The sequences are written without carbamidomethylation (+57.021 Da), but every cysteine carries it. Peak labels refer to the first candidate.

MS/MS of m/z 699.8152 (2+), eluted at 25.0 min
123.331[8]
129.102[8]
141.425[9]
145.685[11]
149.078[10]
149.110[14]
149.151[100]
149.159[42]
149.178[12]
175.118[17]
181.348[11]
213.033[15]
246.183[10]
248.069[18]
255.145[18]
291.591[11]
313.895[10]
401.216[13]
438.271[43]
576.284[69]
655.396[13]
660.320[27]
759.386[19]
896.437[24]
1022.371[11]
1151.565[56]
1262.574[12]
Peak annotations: 175.118 (y1 +R), 401.216 (y3 +PE), 660.320 (y5 +CV), 759.386 (y6 +V), 896.437 (y7 +H), 1151.565 (y10 +PGT), 576.284 (y10 2+), 248.069 (b2 +SC)
Peptide candidates:
* SCPGTHVCVPER [0.99]
Elemental formula: C56H91N19O19S2 | Calculated mass: 1397.6180 Da | Share of listed intensity explained: 40% | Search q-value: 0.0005 | From protein: Prolow-density lipoprotein receptor-related protein 1 (LRP1, Q07954) | Observed mass: 1397.616 Da | Order not shown by the fragments: S1-C2, P3-T5, C8-V9, P10-E11

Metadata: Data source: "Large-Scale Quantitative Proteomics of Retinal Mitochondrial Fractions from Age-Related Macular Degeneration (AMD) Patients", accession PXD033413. The sample is from Homo sapiens. Recorded for this sample: material: retinal pigment epithelium, organelle-enriched fraction; clinical group: early AMD (Minnesota Grading System stage 2). Digestion enzyme: trypsin. Spectrometer: Orbitrap Fusion Lumos.